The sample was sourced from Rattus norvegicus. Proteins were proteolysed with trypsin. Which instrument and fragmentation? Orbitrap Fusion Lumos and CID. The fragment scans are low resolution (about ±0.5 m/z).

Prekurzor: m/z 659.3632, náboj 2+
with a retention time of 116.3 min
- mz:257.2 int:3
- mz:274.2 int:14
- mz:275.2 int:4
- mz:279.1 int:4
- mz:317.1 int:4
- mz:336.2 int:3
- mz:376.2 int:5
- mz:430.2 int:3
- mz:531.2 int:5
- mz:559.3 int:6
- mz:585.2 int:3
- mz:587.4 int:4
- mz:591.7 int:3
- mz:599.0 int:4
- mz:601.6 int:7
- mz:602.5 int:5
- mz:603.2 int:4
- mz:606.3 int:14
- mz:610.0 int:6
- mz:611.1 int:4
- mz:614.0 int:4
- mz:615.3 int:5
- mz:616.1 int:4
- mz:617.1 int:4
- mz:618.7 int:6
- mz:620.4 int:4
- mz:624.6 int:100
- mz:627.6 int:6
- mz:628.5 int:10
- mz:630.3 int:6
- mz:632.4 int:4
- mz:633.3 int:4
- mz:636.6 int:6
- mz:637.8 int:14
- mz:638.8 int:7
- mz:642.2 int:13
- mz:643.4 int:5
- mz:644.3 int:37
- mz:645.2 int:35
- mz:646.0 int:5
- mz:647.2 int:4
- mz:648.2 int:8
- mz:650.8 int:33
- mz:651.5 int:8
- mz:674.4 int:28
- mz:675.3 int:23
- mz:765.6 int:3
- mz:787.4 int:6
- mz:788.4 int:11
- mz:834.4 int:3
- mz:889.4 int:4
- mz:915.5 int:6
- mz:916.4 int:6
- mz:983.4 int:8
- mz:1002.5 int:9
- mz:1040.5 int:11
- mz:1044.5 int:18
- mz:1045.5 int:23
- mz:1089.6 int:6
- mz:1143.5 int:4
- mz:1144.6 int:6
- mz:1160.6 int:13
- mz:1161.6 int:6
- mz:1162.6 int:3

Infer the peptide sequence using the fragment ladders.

Precursor neutral mass is 1316.712 Da (m/z 659.3632, charge state 2+).

b-ion series, N-terminus onward, starting at 1.007 (a proton):
b1 317.1: +316.1 = S with the terminal +229.16
b2 430.2: +113.1 = L/I
b3 559.3: +129.1 = E
b4 674.4: +115.1 = D
b5 787.4: +113.0 = L/I
b6 915.5: +128.1 = Q
b7 1044.5: +129.0 = E
Step from the last b ion to MH+ less water: 255.2 = a gap (could be R + V, in either order)

From these steps alone: (+229.16)-SLEDLQE[255.2 Da]. Mass does not tell L from I, so L stands for either.

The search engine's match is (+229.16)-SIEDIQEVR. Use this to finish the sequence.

255.2: VR, 255.170 by calculation
Whole peptide: calculated 1316.714 Da, measured 1316.712.

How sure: almost certain, 99%
Ion assignments: 274.2 = y2; 644.3 = y5; 317.1 = b1; 430.2 = b2; 559.3 = b3; 674.4 = b4; 787.4 = b5; 915.5 = b6; 1044.5 = b7; 983.4 = y8-H2O; 650.8 = parent-H2O++